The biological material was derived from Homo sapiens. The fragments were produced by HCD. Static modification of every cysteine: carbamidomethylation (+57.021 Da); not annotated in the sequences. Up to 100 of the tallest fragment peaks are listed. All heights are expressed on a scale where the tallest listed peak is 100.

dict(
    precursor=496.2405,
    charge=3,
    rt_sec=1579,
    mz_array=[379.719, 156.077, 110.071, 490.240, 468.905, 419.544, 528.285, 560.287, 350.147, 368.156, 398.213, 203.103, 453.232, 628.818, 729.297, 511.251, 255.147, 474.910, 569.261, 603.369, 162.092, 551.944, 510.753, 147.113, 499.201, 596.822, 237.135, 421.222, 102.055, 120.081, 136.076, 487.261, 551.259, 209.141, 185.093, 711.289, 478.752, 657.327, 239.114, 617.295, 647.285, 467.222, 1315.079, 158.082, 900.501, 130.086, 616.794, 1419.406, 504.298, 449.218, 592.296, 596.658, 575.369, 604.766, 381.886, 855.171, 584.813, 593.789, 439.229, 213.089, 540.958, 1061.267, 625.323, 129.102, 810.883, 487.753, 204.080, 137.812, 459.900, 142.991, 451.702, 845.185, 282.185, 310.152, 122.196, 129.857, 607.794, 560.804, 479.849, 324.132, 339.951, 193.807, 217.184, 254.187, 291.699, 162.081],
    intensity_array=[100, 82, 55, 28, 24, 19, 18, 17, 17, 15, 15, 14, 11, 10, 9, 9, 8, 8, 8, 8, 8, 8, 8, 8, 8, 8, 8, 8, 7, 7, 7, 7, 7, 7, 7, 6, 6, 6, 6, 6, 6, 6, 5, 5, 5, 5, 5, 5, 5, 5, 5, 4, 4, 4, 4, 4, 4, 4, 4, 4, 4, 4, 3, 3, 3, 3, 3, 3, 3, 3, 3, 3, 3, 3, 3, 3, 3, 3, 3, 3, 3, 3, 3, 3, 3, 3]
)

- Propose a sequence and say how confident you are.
  * ETHVM(ox)DYRALVH - 99%

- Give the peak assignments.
    102.055 a1
  110.071 imm(H)
  136.076 imm(Y)
  156.077 y1
  203.103 a2
  213.089 b2-H2O
  237.135 y2-H2O
  239.114 TH internal
  255.147 y2
  350.147 b3-H2O
  368.156 b3
  379.719 y6²⁺
  419.544 y10³⁺
  439.229 a4
  449.218 b4-H2O
  453.232 y11³⁺
  467.222 b4
  474.910 prec-CH4SO³⁺
  478.752 y8-CH4SO²⁺
  490.240 prec-H2O³⁺
  499.201 HVM(ox)D internal
  504.298 YRAL internal
  510.753 y8²⁺
  511.251 y8²⁺+i
  528.285 y9-CH4SO²⁺
  560.287 y9²⁺
  596.822 y10-CH4SO²⁺
  607.794 b10-H2O²⁺
  616.794 b10²⁺
  617.295 b10²⁺+i
  628.818 y10²⁺
  657.327 b11-H2O²⁺
  711.289 b6-H2O
  729.297 b6